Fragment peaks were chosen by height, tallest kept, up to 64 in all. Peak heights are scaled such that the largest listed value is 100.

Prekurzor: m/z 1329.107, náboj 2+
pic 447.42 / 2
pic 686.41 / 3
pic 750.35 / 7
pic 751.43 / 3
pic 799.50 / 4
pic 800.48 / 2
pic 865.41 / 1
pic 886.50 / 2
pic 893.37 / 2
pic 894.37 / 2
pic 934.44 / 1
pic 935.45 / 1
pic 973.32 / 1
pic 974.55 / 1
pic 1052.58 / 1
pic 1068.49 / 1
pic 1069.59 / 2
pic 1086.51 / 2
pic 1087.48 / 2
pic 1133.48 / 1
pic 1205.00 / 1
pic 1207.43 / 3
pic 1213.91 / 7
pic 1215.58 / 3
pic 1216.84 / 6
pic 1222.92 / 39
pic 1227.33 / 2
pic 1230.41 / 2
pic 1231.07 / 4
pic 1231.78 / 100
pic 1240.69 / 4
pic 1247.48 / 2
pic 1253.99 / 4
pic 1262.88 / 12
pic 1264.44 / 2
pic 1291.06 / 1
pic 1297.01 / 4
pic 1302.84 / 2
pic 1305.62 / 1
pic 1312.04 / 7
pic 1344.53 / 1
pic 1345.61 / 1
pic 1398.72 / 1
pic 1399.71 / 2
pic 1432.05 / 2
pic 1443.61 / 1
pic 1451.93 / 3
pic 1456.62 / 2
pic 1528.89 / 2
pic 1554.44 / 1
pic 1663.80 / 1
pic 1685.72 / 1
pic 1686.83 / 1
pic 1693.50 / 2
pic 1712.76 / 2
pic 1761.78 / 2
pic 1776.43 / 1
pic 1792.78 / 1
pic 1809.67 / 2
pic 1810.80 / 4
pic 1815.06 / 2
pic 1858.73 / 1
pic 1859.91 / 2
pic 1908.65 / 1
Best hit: [+229.1629]-ASQGLLSSIENS[+79.9663]ES[+79.9663]DSSEAK[+229.1629]
Match confidence: 0.85
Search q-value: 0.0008 | Source protein: Telomere-associated protein RIF1 (RIF1, Q5UIP0) | Measured neutral mass: 2656.199 Da | Residues whose order the peaks leave open: A1-L5, S8-E10, N11-S14, S16-K20
Explained peaks:
- 750.35: y5
- 865.41: y6
- 686.41: b5
- 799.50: b6
- 886.50: b7
- 1215.58: b10
- 1792.78: b14
- 934.44: y7-H3PO4
- 1344.53: y10-H3PO4
- 1398.72: b12-H3PO4
- 751.43: y5 M+1
- 800.48: b6 M+1

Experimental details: Organism(s): Homo sapiens. Sample details: strain: HEK293T; material: cells; extract: phosphopeptide enrichment (Fe-NTA); fraction: 4. Protease used: trypsin. Setup: Orbitrap Fusion Lumos, CID. Fragment m/z values are accurate only to about 0.5.